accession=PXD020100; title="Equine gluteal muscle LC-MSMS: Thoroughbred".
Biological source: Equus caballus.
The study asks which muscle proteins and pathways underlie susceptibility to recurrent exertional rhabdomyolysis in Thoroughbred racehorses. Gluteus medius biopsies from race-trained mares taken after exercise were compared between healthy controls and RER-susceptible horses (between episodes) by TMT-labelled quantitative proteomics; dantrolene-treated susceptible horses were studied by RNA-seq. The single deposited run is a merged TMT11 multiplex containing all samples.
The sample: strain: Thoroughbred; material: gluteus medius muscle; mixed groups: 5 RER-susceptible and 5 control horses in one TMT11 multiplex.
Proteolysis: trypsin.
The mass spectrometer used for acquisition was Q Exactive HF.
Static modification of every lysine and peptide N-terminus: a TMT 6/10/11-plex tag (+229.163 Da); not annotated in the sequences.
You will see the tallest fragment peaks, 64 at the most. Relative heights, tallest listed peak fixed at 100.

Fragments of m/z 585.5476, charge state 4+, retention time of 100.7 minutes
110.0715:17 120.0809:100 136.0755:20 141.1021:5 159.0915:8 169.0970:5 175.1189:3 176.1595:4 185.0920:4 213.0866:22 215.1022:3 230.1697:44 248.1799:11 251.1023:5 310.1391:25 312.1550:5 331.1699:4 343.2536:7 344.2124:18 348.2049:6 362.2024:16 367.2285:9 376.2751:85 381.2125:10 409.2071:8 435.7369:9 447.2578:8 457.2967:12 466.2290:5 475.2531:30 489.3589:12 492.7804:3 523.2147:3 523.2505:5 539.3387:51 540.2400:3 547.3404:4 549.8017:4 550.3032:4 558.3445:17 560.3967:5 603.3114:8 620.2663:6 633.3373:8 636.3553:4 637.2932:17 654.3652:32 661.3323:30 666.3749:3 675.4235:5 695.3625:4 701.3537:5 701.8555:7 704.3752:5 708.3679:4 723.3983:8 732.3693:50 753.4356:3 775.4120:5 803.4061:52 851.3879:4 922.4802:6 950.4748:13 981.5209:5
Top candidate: NMWAAFPPDVGGNVDYK
Confidence: confident, 99%
Molecular formula: C102[13C]8H161N23[15N]2O29S
Precursor error: -8.9 ppm
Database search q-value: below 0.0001
Measured neutral mass: 2338.161 Da
Stretches of unproven order: P7-V10, G11-N13
Peak labels:
F immonium: 120.0809
Y immonium: 136.0755
W immonium: 159.0915
int PD-CO: 185.0920
int PD: 213.0866
int DV: 215.1022
tag ion: 230.1697
int PPD: 310.1391
int PDV: 312.1550
b1: 344.2124
y1: 376.2751
int PPDV: 409.2071
a2: 447.2578
int PPDVG: 466.2290
b2: 475.2531
int PPDVGG: 523.2505
y2: 539.3387
int PDVGGN: 540.2400
a3: 633.3373
y3-H2O: 636.3553
y3: 654.3652
b3: 661.3323
y11++: 695.3625
a4: 704.3752
b4: 732.3693
y4: 753.4356
a5: 775.4120
b5: 803.4061
a6: 922.4802
b6: 950.4748
y7: 981.5209